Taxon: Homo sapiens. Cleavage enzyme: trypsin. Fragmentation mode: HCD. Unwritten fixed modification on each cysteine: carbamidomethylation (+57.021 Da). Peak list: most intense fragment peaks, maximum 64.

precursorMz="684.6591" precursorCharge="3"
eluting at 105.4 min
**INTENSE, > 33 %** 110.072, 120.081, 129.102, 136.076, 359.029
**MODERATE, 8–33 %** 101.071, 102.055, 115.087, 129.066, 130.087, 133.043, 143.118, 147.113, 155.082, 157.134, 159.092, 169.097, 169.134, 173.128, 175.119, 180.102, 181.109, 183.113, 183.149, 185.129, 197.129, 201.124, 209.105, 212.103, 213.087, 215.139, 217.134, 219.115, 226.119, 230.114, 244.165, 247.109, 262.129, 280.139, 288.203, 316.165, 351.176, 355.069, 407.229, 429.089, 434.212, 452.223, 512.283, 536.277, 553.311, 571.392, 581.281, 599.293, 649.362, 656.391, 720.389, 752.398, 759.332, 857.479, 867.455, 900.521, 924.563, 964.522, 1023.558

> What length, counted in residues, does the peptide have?
18 amino acid residues.

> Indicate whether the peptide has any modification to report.
Yes. On the peptide: oxidation on M16.

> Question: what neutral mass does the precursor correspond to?
By the relation M = (m/z − 1.00728) × 3, M is 2050.955 Da.

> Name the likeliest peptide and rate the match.
* HAAATFCSNQPFALEM(+15.99)IK	confident, 99%

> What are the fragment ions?
147.113 -> y(1) | 407.229 -> y(3) | 536.277 -> y(4) | 649.362 -> y(5) | 720.389 -> y(6) | 867.455 -> y(7) | 964.522 -> y(8) | 209.105 -> b(2) | 280.139 -> b(3) | 351.176 -> b(4) | 452.223 -> b(5) | 599.293 -> b(6) | 759.332 -> b(7) | 129.102 -> y(1)-H2O | 130.087 -> y(1)-NH3 | 900.521 -> y(8)-CH4SO | 262.129 -> b(3)-H2O | 434.212 -> b(5)-H2O | 581.281 -> b(6)-H2O | 181.109 -> a(2) | 316.165 -> internal PFA | 101.071 -> imm. Q | 102.055 -> imm. E | 110.072 -> imm. H | 120.081 -> imm. F | 133.043 -> imm. C(cam)